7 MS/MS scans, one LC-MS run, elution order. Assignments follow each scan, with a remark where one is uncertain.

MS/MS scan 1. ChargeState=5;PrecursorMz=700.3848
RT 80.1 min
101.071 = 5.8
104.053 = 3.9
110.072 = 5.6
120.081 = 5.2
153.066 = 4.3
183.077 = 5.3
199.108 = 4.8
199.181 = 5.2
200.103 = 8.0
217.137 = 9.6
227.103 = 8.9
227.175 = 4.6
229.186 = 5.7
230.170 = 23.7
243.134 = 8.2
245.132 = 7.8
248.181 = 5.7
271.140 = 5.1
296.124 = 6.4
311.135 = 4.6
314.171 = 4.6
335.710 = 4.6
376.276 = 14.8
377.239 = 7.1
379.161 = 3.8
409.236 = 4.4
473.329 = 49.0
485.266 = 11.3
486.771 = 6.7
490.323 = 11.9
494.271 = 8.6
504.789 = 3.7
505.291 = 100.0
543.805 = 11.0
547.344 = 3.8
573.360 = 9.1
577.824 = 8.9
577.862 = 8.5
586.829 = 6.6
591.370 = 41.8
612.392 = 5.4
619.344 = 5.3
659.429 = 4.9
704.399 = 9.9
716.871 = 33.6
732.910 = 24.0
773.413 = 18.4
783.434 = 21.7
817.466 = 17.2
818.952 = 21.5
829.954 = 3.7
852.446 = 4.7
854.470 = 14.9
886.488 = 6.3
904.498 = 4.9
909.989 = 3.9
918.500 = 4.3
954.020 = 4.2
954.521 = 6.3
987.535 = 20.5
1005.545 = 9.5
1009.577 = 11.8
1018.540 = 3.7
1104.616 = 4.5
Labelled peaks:
101.071 imm. Q
104.053 imm. M
110.072 imm. H
120.081 imm. F
199.108 internal TP
199.181 internal LL-CO
200.103 internal AQ
217.137 internal ML-CO
227.103 internal PE
227.175 internal LL
230.170 cleaved tag
243.134 internal LE
245.132 internal ML
271.140 internal AQA
314.171 internal LEA
376.276 y1
377.239 b1
490.323 b2
505.291 y6^2+
573.360 b3-H2O
591.370 b3
619.344 y8^2+
704.399 y10^2+
732.910 y11^2+
783.434 y12^2+
817.466 b5
818.952 y13^2+
854.470 y14^2+
886.488 b6-H2O
904.498 b6
909.989 y15-NH3^2+
918.500 y15^2+
954.020 y16^2+
954.521 y16^2+ M+1
987.535 b7-H2O
1005.545 b7
1009.577 y6
1018.540 y17^2+
1104.616 b8
Suggested sequence: (tmt)-FITPESTVMLLEAQAATGGIIDPHRNEK(tmt) at M+1, 0.99

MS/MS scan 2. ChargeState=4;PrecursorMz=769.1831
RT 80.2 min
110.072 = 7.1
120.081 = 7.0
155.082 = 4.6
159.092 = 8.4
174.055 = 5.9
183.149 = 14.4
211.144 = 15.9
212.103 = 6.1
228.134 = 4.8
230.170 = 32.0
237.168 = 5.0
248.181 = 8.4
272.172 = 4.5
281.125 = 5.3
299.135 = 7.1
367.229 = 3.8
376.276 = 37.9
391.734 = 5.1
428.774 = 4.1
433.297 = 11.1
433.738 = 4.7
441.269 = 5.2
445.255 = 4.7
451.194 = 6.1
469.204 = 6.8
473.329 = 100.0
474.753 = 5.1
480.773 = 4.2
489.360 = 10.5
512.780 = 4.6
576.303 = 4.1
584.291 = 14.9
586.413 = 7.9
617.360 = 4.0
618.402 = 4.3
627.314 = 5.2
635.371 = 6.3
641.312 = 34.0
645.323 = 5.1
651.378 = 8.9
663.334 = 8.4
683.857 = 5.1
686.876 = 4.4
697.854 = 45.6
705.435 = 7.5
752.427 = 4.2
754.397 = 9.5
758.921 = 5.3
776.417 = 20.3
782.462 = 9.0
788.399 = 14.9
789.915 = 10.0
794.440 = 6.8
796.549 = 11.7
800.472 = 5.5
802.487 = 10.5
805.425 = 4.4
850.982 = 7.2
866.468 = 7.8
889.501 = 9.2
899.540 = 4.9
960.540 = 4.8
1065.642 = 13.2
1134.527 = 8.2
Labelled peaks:
230.170 cleaved tag
376.276 y1
489.360 y2
576.303 b3
618.402 y3
645.323 b4-H2O
663.334 b4
705.435 y4
758.921 y12^2+
776.417 b5
794.440 y13^2+
802.487 y5
850.982 y14^2+
889.501 b6
960.540 b7
Suggested sequence: (tmt)-NTMSLLAANNLLAGLRGEAMPSELK(tmt) at M+1, 0.95

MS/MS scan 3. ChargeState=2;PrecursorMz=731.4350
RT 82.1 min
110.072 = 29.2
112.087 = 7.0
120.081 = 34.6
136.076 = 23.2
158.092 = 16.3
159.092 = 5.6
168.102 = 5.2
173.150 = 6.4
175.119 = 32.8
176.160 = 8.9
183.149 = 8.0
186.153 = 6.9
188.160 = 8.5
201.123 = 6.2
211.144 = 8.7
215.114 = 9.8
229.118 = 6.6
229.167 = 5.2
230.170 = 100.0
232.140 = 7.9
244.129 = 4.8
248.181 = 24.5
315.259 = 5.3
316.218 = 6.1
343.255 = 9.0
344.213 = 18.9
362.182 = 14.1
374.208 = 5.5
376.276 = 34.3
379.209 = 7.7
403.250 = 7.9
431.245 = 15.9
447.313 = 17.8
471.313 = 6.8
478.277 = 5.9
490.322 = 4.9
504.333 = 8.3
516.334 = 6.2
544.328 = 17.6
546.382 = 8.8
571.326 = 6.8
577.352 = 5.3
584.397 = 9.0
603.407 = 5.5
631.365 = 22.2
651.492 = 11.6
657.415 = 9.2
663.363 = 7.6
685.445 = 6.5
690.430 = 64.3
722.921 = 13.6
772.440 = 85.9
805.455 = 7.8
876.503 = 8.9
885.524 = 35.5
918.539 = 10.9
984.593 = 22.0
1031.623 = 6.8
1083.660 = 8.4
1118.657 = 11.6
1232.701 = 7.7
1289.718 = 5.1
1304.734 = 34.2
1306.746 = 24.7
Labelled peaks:
112.087 imm. R-NH3
120.081 imm. F
158.092 y1-NH3
175.119 y1
201.123 internal SL
215.114 y2-NH3
229.118 internal LD
230.170 cleaved tag
232.140 y2
316.218 a1
344.213 b1
362.182 y3-NH3
379.209 y3
403.250 a2
431.245 b2
478.277 y4
516.334 a3
544.328 b3
657.415 b4
690.430 y6
722.921 precursor-NH3^2+
772.440 b5
805.455 y7
885.524 b6
918.539 y8
984.593 b7
1031.623 y9
1083.660 b8
1118.657 y10
Suggested sequence: (tmt)-NSLLDLVVFGR, 0.99

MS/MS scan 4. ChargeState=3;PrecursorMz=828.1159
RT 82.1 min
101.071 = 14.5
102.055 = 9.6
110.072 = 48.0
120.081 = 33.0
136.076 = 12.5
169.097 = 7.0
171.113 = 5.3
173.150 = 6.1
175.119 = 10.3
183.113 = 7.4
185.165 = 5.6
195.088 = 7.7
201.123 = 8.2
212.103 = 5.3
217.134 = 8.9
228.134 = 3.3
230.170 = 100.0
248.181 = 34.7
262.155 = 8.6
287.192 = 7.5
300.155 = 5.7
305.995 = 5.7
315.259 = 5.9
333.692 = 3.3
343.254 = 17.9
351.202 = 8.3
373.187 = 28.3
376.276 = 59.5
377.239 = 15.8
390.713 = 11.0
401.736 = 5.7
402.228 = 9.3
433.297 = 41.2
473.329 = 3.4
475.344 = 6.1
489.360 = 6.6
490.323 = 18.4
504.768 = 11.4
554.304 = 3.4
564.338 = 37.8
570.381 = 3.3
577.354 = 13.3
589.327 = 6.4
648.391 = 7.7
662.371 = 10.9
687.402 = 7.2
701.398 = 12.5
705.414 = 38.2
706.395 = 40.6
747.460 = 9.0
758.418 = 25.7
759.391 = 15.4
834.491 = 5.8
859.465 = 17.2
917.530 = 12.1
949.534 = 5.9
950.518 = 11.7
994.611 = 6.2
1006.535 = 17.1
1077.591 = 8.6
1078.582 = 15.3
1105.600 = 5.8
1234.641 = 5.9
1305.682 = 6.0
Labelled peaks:
101.071 imm. Q
102.055 imm. E
110.072 imm. H
120.081 imm. F
171.113 internal VA
183.113 internal LS-H2O
195.088 internal GH
201.123 internal LS
228.134 internal QV
230.170 cleaved tag
300.155 internal VAE
351.202 y4^2+
373.187 internal QPF
376.276 y1
377.239 b1
433.297 y2
490.323 b2
564.338 y3
577.354 b3
687.402 b4-H2O
701.398 y4
705.414 b4
758.418 y5
859.465 y6
949.534 b6
1006.535 y7
1077.591 b7
1105.600 y8
1234.641 y9
1305.682 y10
Suggested sequence: (tmt)-FLSQPFQVAEVFTGHMGK(tmt) at M+1, 0.55; else (tmt)-FLSQPFQ(deam)VAEVFTGHMGK(tmt), 0.30
Deamidation and a 13C precursor both add about 1 Da.

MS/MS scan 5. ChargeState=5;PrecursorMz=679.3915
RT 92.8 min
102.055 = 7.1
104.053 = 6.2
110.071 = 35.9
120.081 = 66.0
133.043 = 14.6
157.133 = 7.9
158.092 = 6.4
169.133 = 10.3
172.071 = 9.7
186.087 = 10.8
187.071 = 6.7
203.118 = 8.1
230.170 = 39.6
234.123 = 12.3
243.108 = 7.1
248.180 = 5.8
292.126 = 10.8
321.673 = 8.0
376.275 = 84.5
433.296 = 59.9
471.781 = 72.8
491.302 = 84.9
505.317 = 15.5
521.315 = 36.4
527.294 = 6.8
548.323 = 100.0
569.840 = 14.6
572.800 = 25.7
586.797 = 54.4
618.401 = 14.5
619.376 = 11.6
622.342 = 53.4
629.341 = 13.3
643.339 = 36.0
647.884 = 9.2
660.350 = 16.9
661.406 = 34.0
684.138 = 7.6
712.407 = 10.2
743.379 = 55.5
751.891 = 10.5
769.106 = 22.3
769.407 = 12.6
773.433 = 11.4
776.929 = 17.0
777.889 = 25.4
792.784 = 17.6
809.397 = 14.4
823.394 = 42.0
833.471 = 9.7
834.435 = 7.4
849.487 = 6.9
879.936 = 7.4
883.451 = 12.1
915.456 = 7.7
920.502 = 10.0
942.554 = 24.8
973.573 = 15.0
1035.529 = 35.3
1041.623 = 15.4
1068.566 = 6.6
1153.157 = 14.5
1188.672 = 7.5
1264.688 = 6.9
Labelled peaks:
102.055 imm. E
230.170 cleaved tag
243.108 internal GNA
376.275 y1
433.296 y2
471.781 b7^2+
521.315 b8^2+
548.323 y3
569.840 b9^2+
619.376 b10^2+
647.884 b11^2+
661.406 y4
712.407 b12^2+
769.106 b20^3+
776.929 b13^2+
792.784 b21^3+
833.471 b14^2+
849.487 b23^3+
942.554 b7
1041.623 b8
1153.157 b20^2+
1188.672 b21^2+
Suggested sequence: (tmt)-RTGAIVDVPVGEELLGRVVDALGNAIDGK(tmt) at M+1, 0.80; else (tmt)-RTGAIVDVPVGEELLGRVVDALGN(deam)AIDGK(tmt), 0.20
Deamidation and a 13C precursor both add about 1 Da.

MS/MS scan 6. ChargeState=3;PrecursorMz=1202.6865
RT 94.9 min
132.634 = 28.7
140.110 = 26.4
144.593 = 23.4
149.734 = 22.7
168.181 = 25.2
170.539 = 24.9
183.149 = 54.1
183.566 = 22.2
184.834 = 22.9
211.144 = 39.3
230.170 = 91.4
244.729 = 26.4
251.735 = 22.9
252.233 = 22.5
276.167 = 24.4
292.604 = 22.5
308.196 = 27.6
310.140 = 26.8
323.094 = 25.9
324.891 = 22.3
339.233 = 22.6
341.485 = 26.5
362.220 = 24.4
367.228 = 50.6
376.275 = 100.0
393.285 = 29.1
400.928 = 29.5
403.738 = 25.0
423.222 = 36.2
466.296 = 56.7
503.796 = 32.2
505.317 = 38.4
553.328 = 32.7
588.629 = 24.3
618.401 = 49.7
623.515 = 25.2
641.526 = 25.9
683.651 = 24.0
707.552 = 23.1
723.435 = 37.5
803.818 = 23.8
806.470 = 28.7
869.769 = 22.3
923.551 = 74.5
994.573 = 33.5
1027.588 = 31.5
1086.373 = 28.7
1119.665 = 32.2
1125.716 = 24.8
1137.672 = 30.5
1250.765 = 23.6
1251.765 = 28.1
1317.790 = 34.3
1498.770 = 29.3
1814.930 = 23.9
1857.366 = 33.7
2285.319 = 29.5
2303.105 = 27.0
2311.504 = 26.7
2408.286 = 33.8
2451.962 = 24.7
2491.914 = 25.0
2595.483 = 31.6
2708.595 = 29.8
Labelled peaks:
230.170 cleaved tag
308.196 internal PPL
310.140 internal DPP
339.233 a1
362.220 b5^2+
367.228 b1
376.275 y1
403.738 b6-H2O^2+
423.222 internal DPPL
466.296 b2
503.796 b8-H2O^2+
505.317 y2
553.328 b3
618.401 y3
723.435 b5
806.470 b6-H2O
923.551 b7
994.573 y6
1027.588 y17^2+
1119.665 b9-H2O
1137.672 b9
1250.765 b10
1251.765 b10 M+1
1317.790 y9
Suggested sequence: (tmt)-HVSLGTVTLLWDPPLIDGGSPIINYVIEK(tmt) at M+1, 0.90

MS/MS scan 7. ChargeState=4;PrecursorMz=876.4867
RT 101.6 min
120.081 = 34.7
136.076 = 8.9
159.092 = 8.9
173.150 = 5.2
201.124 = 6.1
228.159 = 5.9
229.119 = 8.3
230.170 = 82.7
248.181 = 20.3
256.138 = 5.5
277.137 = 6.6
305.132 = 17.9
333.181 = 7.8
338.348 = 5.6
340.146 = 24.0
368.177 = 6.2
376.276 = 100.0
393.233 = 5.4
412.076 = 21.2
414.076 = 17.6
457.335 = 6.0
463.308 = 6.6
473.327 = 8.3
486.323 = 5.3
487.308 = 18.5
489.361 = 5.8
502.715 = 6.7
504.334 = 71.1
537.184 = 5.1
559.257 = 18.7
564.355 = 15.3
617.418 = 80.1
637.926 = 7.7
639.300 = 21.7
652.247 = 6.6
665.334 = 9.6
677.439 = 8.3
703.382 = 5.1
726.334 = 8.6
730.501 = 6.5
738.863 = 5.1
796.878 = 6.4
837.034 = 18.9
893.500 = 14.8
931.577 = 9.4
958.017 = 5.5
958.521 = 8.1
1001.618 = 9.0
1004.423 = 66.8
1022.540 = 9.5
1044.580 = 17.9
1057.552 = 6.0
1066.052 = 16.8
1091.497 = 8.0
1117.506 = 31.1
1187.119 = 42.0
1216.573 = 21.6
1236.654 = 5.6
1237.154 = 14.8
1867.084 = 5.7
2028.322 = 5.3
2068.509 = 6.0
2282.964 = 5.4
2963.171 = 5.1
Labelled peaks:
136.076 imm. Y
201.124 internal SL
229.119 internal DI
230.170 cleaved tag
376.276 y1
393.233 b1
457.335 internal VK(tmt)
486.323 y2-H2O
487.308 y2-NH3
504.334 y2
617.418 y3
639.300 b3
703.382 internal K(tmt)EES
726.334 b4
730.501 y4
893.500 b11^2+
931.577 y6
958.017 b12^2+
958.521 b12^2+ M+1
1004.423 b6
1022.540 b13^2+
1057.552 b14-NH3^2+
1066.052 b14^2+
1117.506 b7
1187.119 b16^2+
1216.573 b8
1236.654 b17^2+
1237.154 b17^2+ M+1
Suggested sequence: (tmt)-YMDSYDIVLVK(tmt)EESLEVVNSILQK(tmt) at M+1, 0.95

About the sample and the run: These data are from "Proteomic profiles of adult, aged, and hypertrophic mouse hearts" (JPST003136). Sample organism: Mus musculus. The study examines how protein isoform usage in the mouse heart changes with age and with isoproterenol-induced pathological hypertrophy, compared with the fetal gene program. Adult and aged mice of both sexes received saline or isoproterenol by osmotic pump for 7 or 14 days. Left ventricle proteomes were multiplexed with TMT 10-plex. Sample conditions: strain: C57BL/6J; material: heart left ventricle. The digestion used trypsin. The instrument was Q Exactive, and the fragmentation method was HCD.